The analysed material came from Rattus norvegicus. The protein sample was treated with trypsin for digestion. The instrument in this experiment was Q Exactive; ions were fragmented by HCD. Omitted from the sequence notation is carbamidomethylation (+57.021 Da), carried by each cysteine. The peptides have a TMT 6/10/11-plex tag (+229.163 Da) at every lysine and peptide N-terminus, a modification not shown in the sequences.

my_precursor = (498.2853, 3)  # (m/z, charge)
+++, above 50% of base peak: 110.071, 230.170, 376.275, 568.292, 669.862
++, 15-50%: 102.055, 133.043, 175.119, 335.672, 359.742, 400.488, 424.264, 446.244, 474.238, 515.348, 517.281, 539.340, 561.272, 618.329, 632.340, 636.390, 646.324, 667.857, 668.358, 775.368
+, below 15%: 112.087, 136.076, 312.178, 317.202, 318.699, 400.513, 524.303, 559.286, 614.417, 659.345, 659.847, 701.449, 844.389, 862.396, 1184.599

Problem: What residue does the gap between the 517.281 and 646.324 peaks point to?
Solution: Gap: 129.043 | Match: glutamate (E) | Residue mass: 129.043

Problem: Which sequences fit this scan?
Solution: SEAEESVRK - 99%

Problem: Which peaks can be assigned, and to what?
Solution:
m/z 230.170: cleaved tag
m/z 376.275: y1
m/z 424.264: y5++
m/z 359.742: y4++
m/z 646.324: b4
m/z 517.281: b3
m/z 515.348: y2-NH3
m/z 102.055: imm. E
m/z 775.368: b5
m/z 446.244: b2
m/z 618.329: a4
m/z 317.202: b1
m/z 862.396: b6
m/z 524.303: y7++
m/z 844.389: b6-H2O
m/z 701.449: y4-NH3
m/z 614.417: y3-NH3
m/z 559.286: b8++
m/z 112.087: imm. R-NH3